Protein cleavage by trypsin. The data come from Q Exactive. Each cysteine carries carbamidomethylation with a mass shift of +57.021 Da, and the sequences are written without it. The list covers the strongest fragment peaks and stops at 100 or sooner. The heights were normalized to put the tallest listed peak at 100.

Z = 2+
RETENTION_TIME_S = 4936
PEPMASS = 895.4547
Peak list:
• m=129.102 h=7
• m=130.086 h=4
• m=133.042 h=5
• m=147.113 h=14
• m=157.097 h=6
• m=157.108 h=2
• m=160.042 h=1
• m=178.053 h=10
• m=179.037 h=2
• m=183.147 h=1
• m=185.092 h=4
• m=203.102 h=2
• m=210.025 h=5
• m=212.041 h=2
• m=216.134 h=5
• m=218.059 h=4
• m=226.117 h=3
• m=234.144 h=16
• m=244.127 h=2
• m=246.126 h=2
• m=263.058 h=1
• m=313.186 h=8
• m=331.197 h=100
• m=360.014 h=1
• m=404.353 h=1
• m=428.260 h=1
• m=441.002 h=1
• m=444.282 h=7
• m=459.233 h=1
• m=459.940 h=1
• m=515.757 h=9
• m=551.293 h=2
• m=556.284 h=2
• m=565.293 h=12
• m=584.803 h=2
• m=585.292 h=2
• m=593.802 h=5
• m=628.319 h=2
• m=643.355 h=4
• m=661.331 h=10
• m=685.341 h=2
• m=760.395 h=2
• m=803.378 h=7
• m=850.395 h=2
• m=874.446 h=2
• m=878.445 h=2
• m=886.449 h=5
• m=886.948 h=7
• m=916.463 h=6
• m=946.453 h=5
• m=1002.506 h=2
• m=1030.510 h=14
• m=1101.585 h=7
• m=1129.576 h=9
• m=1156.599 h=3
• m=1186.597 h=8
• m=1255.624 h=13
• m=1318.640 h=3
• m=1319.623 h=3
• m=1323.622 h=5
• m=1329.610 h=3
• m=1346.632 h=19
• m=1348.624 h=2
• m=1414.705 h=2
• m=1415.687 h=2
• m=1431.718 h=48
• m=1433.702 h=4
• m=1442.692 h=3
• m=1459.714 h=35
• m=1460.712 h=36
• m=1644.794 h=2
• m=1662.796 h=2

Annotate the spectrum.
129.102 = y1-H2O | 130.086 = y1-NH3 | 133.042 = Imm-C(cam) | 147.113 = y1 | 157.097 = int VG | 185.092 = int PS | 216.134 = y2-H2O | 218.059 = int GC | 234.144 = y2 | 313.186 = y3-H2O | 331.197 = y3 | 428.260 = b4 | 444.282 = y4 | 515.757 = b10^2 | 556.284 = b11-H2O^2 | 565.293 = b11^2 | 584.803 = b12-H2O^2 | 585.292 = b12-NH3^2 | 593.802 = b12^2 | 643.355 = b7 | 661.331 = y6 | 760.395 = y7 | 803.378 = b8 | 874.446 = y8 | 886.449 = prec-H2O^2 | 886.948 = prec-NH3^2 | 916.463 = b9 | 1002.506 = a10 | 1030.510 = b10 | 1101.585 = a11 | 1129.576 = b11 | 1186.597 = b12 | 1318.640 = a13 | 1329.610 = b13-NH3 | 1346.632 = b13 | 1431.718 = a14 | 1442.692 = b14-NH3 | 1459.714 = b14 | 1460.712 = b14 iso1

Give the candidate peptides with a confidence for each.
#1 RGTLGGTCLNVGCIPSK (near certain, 99%)